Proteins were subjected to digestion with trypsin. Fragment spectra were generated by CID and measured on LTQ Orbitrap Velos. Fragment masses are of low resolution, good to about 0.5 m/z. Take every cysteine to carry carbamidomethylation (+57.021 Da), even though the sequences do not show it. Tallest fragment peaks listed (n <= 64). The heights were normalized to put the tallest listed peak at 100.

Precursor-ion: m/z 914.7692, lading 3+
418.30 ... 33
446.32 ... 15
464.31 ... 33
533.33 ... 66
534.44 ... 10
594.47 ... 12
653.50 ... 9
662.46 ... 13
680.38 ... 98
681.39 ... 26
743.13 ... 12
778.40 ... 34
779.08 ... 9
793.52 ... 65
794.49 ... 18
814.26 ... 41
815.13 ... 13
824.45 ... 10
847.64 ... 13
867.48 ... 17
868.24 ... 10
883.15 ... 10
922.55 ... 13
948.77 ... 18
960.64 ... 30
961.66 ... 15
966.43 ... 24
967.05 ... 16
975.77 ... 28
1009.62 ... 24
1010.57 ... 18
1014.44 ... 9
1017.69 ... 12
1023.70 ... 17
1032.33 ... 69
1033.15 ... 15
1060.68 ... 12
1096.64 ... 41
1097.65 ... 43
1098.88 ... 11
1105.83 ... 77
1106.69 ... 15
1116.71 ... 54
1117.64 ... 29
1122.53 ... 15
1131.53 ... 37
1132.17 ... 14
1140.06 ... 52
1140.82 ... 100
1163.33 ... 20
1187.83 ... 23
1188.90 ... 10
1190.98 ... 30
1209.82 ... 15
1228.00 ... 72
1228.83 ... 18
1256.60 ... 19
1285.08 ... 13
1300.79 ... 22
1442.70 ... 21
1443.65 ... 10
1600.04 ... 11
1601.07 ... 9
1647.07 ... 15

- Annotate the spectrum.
  y4 = 418.30, y5 +D = 533.33, y6 +F = 680.38, y7 +L = 793.52, y8 +E = 922.55, y9 +S = 1009.62, y10 +S = 1096.64, y13 +DCA = 1442.70, y14^2 +L = 778.40, y15^2 +A = 814.26, y18^2 +IGV = 948.77, y22^2 = 1140.06, y23^2 +T = 1190.98, b5 = 464.31, b9 = 847.64, b10 +I = 960.64, b11 +G = 1017.69, b12 +V = 1116.71, b13 +A = 1187.83, b13^2 = 594.47, b18^2 = 867.48, b20^2 +SE = 975.77, b21^2 +L = 1032.33, b22^2 +F = 1105.83, b23^2 +D = 1163.33, b24^2 +E = 1228.00, y6-H2O = 662.46, y17-H2O^2 = 883.15, b5-H2O = 446.32, b14 or y25^2 = 1300.79, y5 iso1 = 534.44, y6 iso1 = 681.39, y7 iso1 = 794.49, b10 iso1 = 961.66, y9 iso1 = 1010.57, b12 iso1 = 1117.64, b13 iso1 = 1188.90, y13 iso1 = 1443.65

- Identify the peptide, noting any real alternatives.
  AAGYTPGTQIGVALDCASSELFDEGGR (firm)

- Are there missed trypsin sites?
  It has none.

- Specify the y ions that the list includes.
  y4, y5, y6, y7, y8, y9, y10, y13, y14, y15, y18, y22 and y23.

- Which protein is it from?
  phosphopyruvate hydratase (eno29, Q9LEK6), residues 284 to 310.